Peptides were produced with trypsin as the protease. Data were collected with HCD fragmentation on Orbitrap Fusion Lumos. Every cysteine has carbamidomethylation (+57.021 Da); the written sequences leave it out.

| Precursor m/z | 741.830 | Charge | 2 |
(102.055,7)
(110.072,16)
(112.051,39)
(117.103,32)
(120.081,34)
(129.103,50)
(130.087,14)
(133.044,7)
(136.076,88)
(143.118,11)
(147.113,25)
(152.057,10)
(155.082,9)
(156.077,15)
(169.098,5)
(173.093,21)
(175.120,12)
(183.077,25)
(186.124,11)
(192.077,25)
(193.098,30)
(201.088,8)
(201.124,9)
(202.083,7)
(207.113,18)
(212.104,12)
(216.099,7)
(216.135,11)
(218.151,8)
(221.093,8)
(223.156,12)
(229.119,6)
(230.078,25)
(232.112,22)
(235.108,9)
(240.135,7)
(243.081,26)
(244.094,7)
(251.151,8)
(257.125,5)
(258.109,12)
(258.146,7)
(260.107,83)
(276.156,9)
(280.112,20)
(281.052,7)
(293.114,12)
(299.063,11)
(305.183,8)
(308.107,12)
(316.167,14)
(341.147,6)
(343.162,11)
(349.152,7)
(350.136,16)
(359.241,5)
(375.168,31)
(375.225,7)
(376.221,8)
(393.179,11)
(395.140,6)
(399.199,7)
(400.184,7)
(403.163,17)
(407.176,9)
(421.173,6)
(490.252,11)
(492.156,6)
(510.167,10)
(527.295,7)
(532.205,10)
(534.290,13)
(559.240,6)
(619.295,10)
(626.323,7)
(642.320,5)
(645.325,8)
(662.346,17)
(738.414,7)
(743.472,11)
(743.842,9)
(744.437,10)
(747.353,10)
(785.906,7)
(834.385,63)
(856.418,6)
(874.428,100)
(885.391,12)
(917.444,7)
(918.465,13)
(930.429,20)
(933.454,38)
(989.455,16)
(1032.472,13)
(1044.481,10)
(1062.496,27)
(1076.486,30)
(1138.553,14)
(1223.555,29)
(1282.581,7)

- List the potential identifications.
  EAGYEVSQEDVEK [99%]

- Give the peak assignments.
  102.055 -> a(1), 129.103 -> y(1)-H2O, 130.087 -> y(1)-NH3, 136.076 -> Imm-Y, 147.113 -> y(1), 173.093 -> a(2), 183.077 -> b(2)-H2O, 201.088 -> b(2), 258.109 -> b(3), 258.146 -> y(2)-H2O, 276.156 -> y(2), 350.136 -> internal GYE, 375.225 -> y(3), 393.179 -> a(4), 403.163 -> b(4)-H2O, 421.173 -> b(4), 490.252 -> y(4), 532.205 -> b(5)-H2O, 619.295 -> y(5), 747.353 -> y(6), 834.385 -> y(7), 933.454 -> y(8), 1044.481 -> y(9)-H2O, 1062.496 -> y(9), 1282.581 -> y(11)